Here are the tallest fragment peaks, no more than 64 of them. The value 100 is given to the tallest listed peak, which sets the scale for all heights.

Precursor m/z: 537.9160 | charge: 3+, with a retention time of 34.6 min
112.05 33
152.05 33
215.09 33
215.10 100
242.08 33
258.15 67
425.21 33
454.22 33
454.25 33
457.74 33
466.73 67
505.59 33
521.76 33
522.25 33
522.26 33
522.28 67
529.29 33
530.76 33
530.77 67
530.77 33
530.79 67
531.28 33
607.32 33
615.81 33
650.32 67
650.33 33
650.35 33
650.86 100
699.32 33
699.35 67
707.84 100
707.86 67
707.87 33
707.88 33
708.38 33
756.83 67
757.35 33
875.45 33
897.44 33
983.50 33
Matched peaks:
875.45: y9
466.73: y10²⁺ +G
530.77: y11²⁺ +Q
615.81: y13²⁺ +GL
699.32: y14²⁺ +S[Phospho]
756.83: y15²⁺ +D
529.29: y5-NH3
457.74: y10-H2O²⁺
521.76: y11-H2O²⁺
522.25: y11-NH3²⁺
650.33: y14-H3PO4²⁺
707.84: y15-H3PO4²⁺
454.22: b5-H3PO4
522.26: y11-H2O²⁺+i
Possible identities:
1. VDS[Phospho]GLQGGGSQGGTRR (90%)
PTMs: phosphorylation on S3 | Calculated monoisotopic mass: 1610.7162 Da | Mass error: +6.2 ppm | Cleavages seen: 6 of 15 | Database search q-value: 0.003 | Measured neutral mass: 1610.726 Da | Order not fixed by the main ion series: G4-L5, G8-R16

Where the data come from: The sample was taken from Chlamydomonas reinhardtii. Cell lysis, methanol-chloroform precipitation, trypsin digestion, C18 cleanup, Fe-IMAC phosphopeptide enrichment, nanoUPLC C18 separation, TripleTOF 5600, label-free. Cleaved with trypsin. The experiment used TripleTOF 5600 as its mass spectrometer.